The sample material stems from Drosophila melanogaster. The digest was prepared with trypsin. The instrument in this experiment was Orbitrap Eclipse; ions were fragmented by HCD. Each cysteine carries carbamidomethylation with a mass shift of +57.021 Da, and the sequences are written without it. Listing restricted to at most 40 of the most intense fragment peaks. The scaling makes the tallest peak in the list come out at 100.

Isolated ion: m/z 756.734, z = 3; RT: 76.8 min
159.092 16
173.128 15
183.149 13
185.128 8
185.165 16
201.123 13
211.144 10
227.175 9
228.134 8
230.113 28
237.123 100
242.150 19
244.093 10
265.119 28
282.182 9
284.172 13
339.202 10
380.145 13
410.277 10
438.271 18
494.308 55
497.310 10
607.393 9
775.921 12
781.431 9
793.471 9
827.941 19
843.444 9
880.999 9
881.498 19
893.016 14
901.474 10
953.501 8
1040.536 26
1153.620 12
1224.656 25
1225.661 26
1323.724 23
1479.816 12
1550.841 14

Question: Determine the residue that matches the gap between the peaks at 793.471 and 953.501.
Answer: Between the peaks lies a gap of 160.030, matching cysteine (C) with carbamidomethylation, for which the residue mass is 160.031.

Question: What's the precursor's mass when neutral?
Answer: 2267.180 Da; that is (m/z − 1.00728) times 3.

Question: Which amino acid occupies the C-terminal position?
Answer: Residue: lysine (K).

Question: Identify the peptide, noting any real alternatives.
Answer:
1. TYDQPLAGVVALSCWLPLHK, very strong

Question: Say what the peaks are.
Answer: 284.172 [y2] | 494.308 [y4] | 607.393 [y5] | 793.471 [y6] | 953.501 [y7] | 1040.536 [y8] | 1153.620 [y9] | 1224.656 [y10] | 1323.724 [y11] | 1479.816 [y13] | 1550.841 [y14] | 880.999 [y16^2] | 265.119 [b2] | 380.145 [b3] | 237.123 [a2] | 173.128 [int. LS-CO] | 183.149 [int. PL-CO] | 185.128 [int. LA] | 201.123 [int. LS] | 211.144 [int. PL] | 228.134 [int. AGV] | 242.150 [int. LAG] | 244.093 [int. DQ] | 282.182 [int. PLA] | 339.202 [int. QPL] | 438.271 [int. PLAGV] | 159.092 [immonium W] | 1225.661 [y10 M+1]

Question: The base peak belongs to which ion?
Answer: The peak at m/z 237.123 belongs to a2, i.e. the first 2 residues (TY), charge 1+, minus CO.

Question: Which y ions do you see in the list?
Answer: y2, y4, y5, y6, y7, y8, y9, y10, y11, y13, y14 and y16.

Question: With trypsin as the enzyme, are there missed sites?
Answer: No missed cleavages.

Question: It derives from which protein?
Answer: palmitoyl-protein hydrolase (CG18815-RA, C0PV64), residues 124 to 143; it is shared, with other genes numbering 1.